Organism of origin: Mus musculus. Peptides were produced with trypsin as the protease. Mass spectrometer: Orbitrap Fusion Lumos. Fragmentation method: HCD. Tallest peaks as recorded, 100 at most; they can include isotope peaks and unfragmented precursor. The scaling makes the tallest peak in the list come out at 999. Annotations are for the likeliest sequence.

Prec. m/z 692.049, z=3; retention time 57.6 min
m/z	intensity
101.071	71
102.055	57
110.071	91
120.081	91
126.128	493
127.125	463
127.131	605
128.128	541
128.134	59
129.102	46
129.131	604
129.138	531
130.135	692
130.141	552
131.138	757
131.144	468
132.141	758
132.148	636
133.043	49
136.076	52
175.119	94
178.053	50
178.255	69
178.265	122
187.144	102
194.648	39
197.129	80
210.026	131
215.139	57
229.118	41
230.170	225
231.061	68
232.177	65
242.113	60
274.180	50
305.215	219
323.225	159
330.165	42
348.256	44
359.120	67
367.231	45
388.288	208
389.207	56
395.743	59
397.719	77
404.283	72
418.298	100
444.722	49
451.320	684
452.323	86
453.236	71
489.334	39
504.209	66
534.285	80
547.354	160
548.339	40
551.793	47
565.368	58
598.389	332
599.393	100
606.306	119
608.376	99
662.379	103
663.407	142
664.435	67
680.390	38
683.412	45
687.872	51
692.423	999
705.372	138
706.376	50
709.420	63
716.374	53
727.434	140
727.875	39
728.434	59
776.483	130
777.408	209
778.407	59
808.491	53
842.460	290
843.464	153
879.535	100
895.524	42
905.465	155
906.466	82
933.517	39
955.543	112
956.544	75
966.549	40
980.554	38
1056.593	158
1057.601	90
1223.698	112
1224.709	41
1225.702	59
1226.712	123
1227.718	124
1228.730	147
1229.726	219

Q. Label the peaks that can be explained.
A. 101.071 imm(Q), 102.055 imm(E), 120.081 imm(F), 126.128 reporter, 127.125 reporter, 127.131 reporter, 128.128 reporter, 128.134 reporter, 129.131 reporter, 129.138 reporter, 130.135 reporter, 130.141 reporter, 131.138 reporter, 131.144 reporter, 132.141 reporter, 132.148 reporter, 274.180 b2^2, 305.215 intact tag, 330.165 internal TLD, 359.120 internal DDQ, 389.207 b4^2, 444.722 b5-NH3^2, 451.320 y1, 452.323 y1 M+1, 453.236 b5^2, 547.354 b2, 551.793 b7-NH3^2, 598.389 y2, 599.393 y2 M+1, 662.379 b3, 709.420 y3-H2O, 727.434 y3, 728.434 y3 M+1, 777.408 b4, 778.407 b4 M+1, 842.460 y4, 843.464 y4 M+1, 905.465 b5, 906.466 b5 M+1, 955.543 y5, 956.544 y5 M+1, 980.554 y11^2, 1056.593 y6, 1057.601 y6 M+1

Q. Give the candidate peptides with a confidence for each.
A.
1) NK[+304.2071]DDQITLDEFK[+304.2071], 99%